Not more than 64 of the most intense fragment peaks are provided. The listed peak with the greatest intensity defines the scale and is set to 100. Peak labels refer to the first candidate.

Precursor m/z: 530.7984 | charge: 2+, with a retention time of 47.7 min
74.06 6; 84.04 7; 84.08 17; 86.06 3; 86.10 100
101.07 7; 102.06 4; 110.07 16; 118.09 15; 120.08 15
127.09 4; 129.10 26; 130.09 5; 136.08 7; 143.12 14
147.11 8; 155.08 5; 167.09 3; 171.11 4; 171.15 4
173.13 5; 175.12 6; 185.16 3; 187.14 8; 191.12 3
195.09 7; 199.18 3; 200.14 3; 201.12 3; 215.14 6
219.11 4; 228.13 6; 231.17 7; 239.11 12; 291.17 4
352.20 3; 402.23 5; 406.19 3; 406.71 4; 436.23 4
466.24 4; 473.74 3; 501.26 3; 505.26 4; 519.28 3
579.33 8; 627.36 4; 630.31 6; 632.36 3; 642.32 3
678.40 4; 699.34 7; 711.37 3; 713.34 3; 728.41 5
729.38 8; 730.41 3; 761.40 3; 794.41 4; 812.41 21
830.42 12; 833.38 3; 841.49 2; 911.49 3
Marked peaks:
74.06  a1
84.04  immonium E-H2O
84.08  immonium K-NH3
86.10  immonium L/I
102.06  immonium E
118.09  y1
231.17  y2
406.71  b8-H2O 2+
501.26  b5
630.31  b6
711.37  b7-H2O
729.38  b7
812.41  b8-H2O
830.42  b8
Peptide call: TKGVDEVTIV, 0.99
Theoretical neutral mass: 1059.5812 Da; Error: +1.0 ppm; Intensity explained: 43%; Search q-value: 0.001; Neutral mass: 1059.582 Da; Termini: one end was not made by the enzyme; Stretches of unproven order: T1-D5

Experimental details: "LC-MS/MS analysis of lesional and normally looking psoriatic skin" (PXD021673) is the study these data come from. Sampled organism(s): Homo sapiens. Label-free proteomics of skin biopsies comparing lesional and normally looking (uninvolved) skin of plaque psoriasis patients with skin of healthy volunteers. Each patient gave a paired lesional and uninvolved biopsy; volunteers gave one biopsy each (5 per group). Differentially expressed proteins were examined for metabolic changes and estrogen-responsive proteins. The sample: material: healthy skin; clinical group: healthy volunteer. The peptides result from digestion with trypsin. Spectra were recorded on Q Exactive using HCD fragmentation.